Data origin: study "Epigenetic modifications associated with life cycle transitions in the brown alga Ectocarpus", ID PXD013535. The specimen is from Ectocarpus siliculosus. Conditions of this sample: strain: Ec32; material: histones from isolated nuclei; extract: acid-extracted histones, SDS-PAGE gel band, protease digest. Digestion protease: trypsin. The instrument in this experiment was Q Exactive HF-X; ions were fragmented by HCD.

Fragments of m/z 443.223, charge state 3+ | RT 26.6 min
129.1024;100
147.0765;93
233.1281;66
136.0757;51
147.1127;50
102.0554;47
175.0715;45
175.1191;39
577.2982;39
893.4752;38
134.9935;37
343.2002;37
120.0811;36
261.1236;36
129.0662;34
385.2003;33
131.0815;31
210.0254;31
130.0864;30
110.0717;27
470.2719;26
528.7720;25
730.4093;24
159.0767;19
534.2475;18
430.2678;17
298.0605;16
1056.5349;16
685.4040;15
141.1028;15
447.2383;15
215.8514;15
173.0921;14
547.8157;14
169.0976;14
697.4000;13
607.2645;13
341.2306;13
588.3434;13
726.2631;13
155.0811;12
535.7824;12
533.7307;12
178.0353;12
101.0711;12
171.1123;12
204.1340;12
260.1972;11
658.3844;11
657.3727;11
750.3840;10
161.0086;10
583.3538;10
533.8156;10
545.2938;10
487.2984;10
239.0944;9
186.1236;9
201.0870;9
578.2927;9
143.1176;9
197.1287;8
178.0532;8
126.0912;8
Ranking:
  SSPYYGKDSPVK, 99%
Mods: none
Molecular formula: C60H90N14O20
Calculated monoisotopic mass: 1326.6456 Da
Intensity explained: 40%
Bonds covered: 7 of 11
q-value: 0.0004
Protein's organism: Ectocarpus siliculosus
Order taken from the database: G6-K7, S9-V11
Ion assignments: y1 (147.1127) | y4 (430.2678) | y5 (545.2938) | y7 (730.4093) | y8 (893.4752) | y8(2+) (447.2383) | y9 (1056.5349) | y9(2+) (528.7720) | y10(2+) (577.2982) | y10(3+) (385.2003) | b2 (175.0715) | y1-H2O (129.1024) | y1-NH3 (130.0864) | a2 (147.0765) | imm(Y) (136.0757)